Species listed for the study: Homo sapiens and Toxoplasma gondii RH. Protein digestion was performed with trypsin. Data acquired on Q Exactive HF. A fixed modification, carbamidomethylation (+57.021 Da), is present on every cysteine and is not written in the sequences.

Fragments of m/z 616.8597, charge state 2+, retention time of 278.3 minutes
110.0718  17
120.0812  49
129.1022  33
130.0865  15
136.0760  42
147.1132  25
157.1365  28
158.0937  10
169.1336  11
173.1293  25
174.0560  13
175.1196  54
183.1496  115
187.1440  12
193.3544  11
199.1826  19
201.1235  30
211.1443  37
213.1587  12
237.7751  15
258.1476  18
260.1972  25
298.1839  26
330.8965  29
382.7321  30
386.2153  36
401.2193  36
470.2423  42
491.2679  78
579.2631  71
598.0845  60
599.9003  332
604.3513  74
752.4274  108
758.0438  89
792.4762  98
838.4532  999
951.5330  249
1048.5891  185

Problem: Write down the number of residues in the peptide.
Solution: The peptide has 11 residues.

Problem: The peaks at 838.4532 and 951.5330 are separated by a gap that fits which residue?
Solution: Observed difference: 113.0798. Matching residue: leucine or isoleucine (L/I). Residue mass: 113.0841.

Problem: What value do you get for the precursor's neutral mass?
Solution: From (m/z − 1.00728) × 2 we get 1231.705 Da.

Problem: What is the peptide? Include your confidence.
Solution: LAPLSFLCALK - high, 99%

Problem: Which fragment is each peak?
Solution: Imm-F 120.0812; y1-H2O 129.1022; y1-NH3 130.0865; y1 147.1132; a2 157.1365; internal-LS-CO 173.1293; internal-PL-CO 183.1496; internal-LS 201.1235; internal-PL 211.1443; y2 260.1972; y4 491.2679; y5 604.3513; y7 838.4532; y8 951.5330; y9 1048.5891